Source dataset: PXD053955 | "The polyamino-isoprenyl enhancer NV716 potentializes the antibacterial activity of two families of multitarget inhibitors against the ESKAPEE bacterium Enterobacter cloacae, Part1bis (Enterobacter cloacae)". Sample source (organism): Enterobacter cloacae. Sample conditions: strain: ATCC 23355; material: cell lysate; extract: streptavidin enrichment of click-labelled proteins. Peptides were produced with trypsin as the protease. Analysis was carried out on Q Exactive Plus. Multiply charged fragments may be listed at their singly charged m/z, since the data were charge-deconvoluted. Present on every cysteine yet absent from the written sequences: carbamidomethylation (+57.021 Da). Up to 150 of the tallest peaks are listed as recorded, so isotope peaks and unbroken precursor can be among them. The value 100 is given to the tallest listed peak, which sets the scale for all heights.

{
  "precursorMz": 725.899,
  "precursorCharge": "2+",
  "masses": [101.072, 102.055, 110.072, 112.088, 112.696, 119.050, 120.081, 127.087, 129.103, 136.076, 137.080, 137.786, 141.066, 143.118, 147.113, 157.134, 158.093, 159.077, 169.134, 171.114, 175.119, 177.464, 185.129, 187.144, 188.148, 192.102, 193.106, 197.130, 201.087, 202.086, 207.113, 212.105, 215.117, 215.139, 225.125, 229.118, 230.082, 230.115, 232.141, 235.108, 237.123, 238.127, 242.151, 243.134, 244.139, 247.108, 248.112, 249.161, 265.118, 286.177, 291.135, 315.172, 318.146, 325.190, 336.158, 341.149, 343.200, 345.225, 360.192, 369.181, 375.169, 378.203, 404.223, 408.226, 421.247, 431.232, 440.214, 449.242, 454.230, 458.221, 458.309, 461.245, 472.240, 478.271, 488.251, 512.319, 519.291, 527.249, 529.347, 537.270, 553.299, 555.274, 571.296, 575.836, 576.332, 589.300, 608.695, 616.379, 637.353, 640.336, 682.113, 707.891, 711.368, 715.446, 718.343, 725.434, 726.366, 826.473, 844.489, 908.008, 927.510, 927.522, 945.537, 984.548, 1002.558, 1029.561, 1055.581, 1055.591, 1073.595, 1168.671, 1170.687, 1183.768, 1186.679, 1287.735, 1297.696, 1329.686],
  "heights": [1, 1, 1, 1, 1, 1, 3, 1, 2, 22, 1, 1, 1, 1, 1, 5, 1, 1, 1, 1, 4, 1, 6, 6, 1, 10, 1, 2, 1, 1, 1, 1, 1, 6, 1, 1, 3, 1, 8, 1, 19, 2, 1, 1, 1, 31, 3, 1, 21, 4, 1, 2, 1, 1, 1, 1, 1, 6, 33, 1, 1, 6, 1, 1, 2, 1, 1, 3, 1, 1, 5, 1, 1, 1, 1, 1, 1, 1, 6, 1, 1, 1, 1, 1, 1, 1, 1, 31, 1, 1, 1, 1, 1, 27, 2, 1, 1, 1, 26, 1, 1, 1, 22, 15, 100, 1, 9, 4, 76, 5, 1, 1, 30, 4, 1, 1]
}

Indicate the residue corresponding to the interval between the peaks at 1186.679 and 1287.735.
The peaks are 101.056 apart, matching threonine (T) with residue mass 101.048.

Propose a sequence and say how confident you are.
YTLAGTEVSALLGR (very high)

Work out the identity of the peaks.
[(1002.558, "y10"), (1073.595, "y11"), (360.192, "b3-18"), (616.379, "y6"), (247.108, "b2-18"), (1186.679, "y12"), (715.446, "y7"), (844.489, "y8"), (945.537, "y9"), (136.076, "Imm-Y"), (265.118, "b2"), (237.123, "a2"), (984.548, "y10-18"), (1055.581, "y11-18"), (232.141, "y2"), (529.347, "y5"), (378.203, "b3"), (345.225, "y3"), (215.139, "TL internal"), (185.129, "LA internal"), (187.144, "TL-28 internal"), (1168.671, "y12-18"), (157.134, "LA-28 internal"), (458.309, "y4"), (175.119, "y1"), (286.177, "TLA internal"), (1287.735, "y13"), (449.242, "b4"), (248.112, "b2-18+i"), (238.127, "a2+i"), (421.247, "a4"), (197.130, "TL-18 internal"), (718.343, "b7-18"), (343.200, "TLAG internal"), (826.473, "y8-18"), (137.080, "Imm-Y+i"), (230.115, "AGT internal"), (488.251, "b5-18"), (927.522, "y9-18"), (242.151, "LAG internal"), (431.232, "b4-18"), (158.093, "y1-17"), (159.077, "GT internal"), (589.300, "b6-18"), (212.105, "AGT-18 internal"), (102.055, "Imm-E"), (171.114, "LG internal"), (215.117, "y2-17"), (141.066, "GT-18 internal"), (143.118, "LG-28 internal"), (112.088, "Imm-R-17"), (512.319, "y5-17"), (188.148, "TL-28 internal+i"), (229.118, "EV internal")]

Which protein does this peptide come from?
ATP synthase subunit beta (atpD, A0ABD0BT61), residues 248 to 261.

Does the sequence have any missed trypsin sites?
None were missed.